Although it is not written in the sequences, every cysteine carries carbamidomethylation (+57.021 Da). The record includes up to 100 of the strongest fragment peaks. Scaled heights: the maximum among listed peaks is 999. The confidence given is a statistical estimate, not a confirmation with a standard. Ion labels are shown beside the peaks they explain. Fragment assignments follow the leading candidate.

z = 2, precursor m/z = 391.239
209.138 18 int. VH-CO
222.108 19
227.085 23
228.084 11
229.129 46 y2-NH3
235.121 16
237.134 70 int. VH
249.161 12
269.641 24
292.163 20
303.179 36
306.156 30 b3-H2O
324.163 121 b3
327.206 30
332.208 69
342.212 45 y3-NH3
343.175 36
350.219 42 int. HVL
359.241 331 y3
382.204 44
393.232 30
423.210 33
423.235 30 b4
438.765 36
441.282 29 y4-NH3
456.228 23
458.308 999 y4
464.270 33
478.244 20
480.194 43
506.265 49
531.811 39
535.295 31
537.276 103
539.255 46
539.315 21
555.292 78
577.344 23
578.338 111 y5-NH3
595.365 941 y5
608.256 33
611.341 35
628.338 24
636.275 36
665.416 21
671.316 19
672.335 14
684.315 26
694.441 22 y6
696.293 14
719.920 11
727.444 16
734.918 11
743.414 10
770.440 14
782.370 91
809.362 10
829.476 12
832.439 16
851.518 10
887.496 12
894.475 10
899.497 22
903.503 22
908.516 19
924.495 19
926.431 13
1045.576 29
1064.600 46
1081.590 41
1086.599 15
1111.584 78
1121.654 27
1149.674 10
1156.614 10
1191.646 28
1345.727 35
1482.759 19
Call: SVHVLAR, probability 95%
PTMs: none; Elemental formula: C34H60N12O9; Calculated mass: 780.4606 Da; Share of listed intensity explained: 61%; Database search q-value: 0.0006; Source protein: Insulin-degrading enzyme (Ide, Q9JHR7); Taxon: Mus musculus; Observed mass: 780.463 Da; Specificity: one end was not made by the enzyme

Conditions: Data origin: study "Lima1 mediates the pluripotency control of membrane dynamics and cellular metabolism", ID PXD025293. Taxon: Mus musculus. Experimental condition: treatment: proximity-dependent biotinylation of Lima1 interactors; extract: anti-biotin antibody enrichment of biotinylated peptides. Peptides were produced with trypsin as the protease. Run on timsTOF Pro. The software merged each recognised isotope cluster into one peak at charge 1.